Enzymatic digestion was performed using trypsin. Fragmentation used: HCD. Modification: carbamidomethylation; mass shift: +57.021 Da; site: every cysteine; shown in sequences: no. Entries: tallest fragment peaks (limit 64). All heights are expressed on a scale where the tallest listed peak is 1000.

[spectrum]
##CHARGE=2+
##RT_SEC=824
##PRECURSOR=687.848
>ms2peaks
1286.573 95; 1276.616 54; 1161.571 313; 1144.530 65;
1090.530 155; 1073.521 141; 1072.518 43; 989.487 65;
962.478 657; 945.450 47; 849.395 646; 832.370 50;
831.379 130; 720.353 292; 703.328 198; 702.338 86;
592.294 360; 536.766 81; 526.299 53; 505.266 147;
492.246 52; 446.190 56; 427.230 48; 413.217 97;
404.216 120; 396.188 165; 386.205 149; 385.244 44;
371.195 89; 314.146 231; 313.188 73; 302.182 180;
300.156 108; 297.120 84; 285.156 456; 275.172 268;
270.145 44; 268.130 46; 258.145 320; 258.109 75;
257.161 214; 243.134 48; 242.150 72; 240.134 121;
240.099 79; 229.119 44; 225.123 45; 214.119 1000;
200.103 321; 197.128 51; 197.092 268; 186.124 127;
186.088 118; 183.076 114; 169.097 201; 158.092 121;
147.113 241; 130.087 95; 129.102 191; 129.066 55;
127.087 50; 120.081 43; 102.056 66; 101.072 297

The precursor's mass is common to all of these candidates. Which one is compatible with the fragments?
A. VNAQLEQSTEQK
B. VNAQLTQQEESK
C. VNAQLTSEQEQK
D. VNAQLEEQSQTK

Answer A: VNAQLEQSTEQK. How many b and y ions does each candidate match? 14 for A, 9 for B, 11 for C and 10 for D.

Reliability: 0.99
Marked peaks: 147.113 y1 | 275.172 y2 | 404.216 y3 | 505.266 y4 | 592.294 y5 | 720.353 y6 | 849.395 y7 | 962.478 y8 | 1090.530 y9 | 1161.571 y10 | 214.119 b2 | 285.156 b3 | 413.217 b4 | 526.299 b5 | 129.102 y1-H2O | 130.087 y1-NH3 | 258.145 y2-NH3 | 386.205 y3-H2O | 702.338 y6-H2O | 703.328 y6-NH3 | 831.379 y7-H2O | 832.370 y7-NH3 | 945.450 y8-NH3 | 1073.521 y9-NH3 | 536.766 y9-H2O++ | 197.092 b2-NH3 | 268.130 b3-NH3 | 396.188 b4-NH3 | 186.124 a2 | 257.161 a3 | 158.092 internal NA-CO | 186.088 internal NA | 200.103 internal AQ | 225.123 internal LE-H2O | 240.099 internal EQ-H2O | 242.150 internal QL | 243.134 internal LE | 258.109 internal EQ | 313.188 internal AQL | 314.146 internal NAQ | 371.195 internal QLE | 427.230 internal NAQL | 446.190 internal EQST | 101.072 imm(Q) | 102.056 imm(E)